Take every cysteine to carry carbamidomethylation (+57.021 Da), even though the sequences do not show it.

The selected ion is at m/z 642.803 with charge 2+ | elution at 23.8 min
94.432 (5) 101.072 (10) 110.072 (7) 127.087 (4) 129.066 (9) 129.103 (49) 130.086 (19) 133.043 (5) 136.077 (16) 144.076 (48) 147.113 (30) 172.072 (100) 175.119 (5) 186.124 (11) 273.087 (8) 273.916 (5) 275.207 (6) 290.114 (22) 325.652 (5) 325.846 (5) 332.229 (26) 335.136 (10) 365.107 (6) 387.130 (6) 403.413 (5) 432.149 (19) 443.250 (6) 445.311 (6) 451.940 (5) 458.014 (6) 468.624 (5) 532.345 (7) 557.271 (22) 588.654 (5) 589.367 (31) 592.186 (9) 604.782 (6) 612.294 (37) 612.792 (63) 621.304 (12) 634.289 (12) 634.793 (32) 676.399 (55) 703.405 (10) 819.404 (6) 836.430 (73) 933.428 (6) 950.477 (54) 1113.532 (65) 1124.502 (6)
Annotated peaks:
147.113	y1
275.207	y2
332.229	y3
445.311	y4
532.345	y5
589.367	y6
676.399	y7
836.430	y8
950.477	y9
1113.532	y10
557.271	y10^2
172.072	b1
335.136	b2
129.103	y1-18
130.086	y1-17
819.404	y8-17
432.149	b3-17
592.186	b4-17
144.076	a1
634.289	prec-17^2
186.124	GK internal
101.072	Q immonium
133.043	C(cam) immonium
136.077	Y immonium
Shortlist:
* (carb)-QYNCSGSLGKK	99%
PTMs: carbamylation on the N-terminus
Calculated monoisotopic mass: 1283.5928 Da
Share of listed intensity explained: 70%
Protein match: BEN domain-containing protein 3 (BEND3, Q5T5X7)
Stretches of unproven order: none

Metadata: The material is from Homo sapiens. Conditions of this sample: strain: U2OS; treatment: hydroxyurea; time: 24 h; extract: His10-SUMO-2 conjugate purification (denaturing). enzyme=trypsin. The peptide ions were fragmented by HCD.